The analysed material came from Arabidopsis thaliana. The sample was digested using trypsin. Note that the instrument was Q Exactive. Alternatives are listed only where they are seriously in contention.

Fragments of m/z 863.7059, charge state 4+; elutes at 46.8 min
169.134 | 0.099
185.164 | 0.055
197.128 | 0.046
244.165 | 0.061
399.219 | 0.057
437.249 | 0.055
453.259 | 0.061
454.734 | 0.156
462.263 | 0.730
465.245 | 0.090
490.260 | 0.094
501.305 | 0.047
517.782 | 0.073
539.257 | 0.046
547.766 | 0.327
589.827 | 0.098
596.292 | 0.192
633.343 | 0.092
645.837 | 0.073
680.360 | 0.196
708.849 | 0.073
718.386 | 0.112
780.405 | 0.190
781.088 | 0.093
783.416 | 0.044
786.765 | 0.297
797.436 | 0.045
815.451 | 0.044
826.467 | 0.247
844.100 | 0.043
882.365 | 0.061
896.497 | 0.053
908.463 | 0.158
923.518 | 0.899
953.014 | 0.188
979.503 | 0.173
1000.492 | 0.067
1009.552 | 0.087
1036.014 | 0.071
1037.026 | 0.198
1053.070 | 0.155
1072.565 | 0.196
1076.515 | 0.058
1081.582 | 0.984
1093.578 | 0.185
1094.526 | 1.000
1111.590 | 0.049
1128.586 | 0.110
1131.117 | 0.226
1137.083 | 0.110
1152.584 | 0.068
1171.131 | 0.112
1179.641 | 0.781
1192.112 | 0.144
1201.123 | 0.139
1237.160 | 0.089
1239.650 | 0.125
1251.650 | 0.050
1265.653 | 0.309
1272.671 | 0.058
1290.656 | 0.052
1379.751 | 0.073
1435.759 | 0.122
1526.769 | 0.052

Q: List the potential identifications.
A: VLDHPAFQADPVGSIFQHLLSQQPPVEEKPK
Conf.: 99%

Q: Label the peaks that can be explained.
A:
169.134: internal PV-CO
185.164: a2
197.128: internal PV
244.165: y2
437.249: a4
453.259: y8-H2O^2
454.734: b8^2
462.263: y8^2
465.245: b4
501.305: y4
517.782: y9-NH3^2
539.257: b10-NH3^2
547.766: b10^2
596.292: b11^2
633.343: b6
680.360: internal PPVEEK
708.849: b14-H2O^2
780.405: b7
786.765: y21^3
815.451: y14^2
826.467: y7
908.463: b8
923.518: y8
953.014: y16^2
979.503: b9
1009.552: y17^2
1037.026: b19^2
1053.070: y18^2
1072.565: y19-H2O^2
1076.515: b10-H2O
1081.582: y19^2
1093.578: b20^2
1094.526: b10
1128.586: b21-NH3^2
1131.117: y20^2
1137.083: b21^2
1171.131: y21-NH3^2
1179.641: y10
1192.112: b22-H2O^2
1201.123: b22^2
1237.160: y22^2
1272.671: y23^2
1290.656: b12
1379.751: y12

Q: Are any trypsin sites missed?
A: None.

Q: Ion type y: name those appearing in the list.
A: y2, y4, y7, y8, y10, y12, y14, y16, y17, y18, y19, y20, y21, y22 and y23.

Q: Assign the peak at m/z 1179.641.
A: m/z 1179.641 is identified as y10, representing the last 10 residues (QQPPVEEKPK), charge 1+.